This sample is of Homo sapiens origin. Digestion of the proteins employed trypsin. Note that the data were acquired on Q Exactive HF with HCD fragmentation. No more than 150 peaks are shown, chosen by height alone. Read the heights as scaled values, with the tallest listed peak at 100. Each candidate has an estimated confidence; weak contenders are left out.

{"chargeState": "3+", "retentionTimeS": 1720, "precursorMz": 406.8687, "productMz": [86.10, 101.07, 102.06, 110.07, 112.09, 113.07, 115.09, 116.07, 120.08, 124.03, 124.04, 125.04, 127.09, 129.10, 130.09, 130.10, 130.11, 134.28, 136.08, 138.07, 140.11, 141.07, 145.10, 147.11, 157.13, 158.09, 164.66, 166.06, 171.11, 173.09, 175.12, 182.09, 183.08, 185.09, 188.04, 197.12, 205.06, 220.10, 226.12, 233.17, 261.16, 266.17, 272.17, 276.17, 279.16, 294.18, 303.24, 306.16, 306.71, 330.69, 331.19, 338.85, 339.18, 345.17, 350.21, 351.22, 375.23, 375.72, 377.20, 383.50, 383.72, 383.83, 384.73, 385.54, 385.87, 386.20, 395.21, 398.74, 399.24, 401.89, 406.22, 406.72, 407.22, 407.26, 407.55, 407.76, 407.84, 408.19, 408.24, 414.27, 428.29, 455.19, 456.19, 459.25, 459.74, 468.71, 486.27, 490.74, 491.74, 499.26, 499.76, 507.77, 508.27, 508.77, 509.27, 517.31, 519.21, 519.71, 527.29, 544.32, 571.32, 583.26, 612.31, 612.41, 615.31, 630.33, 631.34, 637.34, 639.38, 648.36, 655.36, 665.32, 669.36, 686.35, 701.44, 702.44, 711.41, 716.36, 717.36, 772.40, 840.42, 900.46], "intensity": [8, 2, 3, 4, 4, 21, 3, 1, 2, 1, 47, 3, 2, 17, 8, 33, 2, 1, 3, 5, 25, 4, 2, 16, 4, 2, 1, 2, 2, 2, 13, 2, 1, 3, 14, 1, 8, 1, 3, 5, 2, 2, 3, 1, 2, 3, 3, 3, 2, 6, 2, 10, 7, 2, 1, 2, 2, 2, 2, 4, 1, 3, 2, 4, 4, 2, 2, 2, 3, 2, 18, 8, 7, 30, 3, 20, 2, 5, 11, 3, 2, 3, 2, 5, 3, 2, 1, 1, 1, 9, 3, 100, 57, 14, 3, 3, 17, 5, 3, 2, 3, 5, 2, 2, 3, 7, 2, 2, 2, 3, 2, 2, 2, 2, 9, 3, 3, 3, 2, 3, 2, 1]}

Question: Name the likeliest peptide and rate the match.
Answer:
- GM(+15.99)PQEERLSR (confidence 99%)

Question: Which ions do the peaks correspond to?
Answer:
immonium L/I 86.10
immonium Q 101.07
immonium E 102.06
immonium R-NH3 112.09
b(2)-CH4SO 141.07
y(1)-NH3 158.09
y(1) 175.12
b(2) 205.06
y(4)^2 266.17
y(5)^2 330.69
y(5)^2 iso1 331.19
y(8)^3 338.85
y(8)^3 iso1 339.18
y(3) 375.23
prec-CH4SO^3 385.54
prec-CH4SO^3 iso1 385.87
prec-CH4SO^3 iso2 386.20
y(6)^2 395.21
int ERL 399.24
y(7)^2 459.25
y(7)^2 iso1 459.74
int ERLS 486.27
y(8)-NH3^2 499.26
y(8)-NH3^2 iso1 499.76
y(8)^2 507.77
y(8)^2 iso1 508.27
y(8)^2 iso2 508.77
y(8)^2 iso3 509.27
y(6)-NH3 772.40
y(7)-NH3 900.46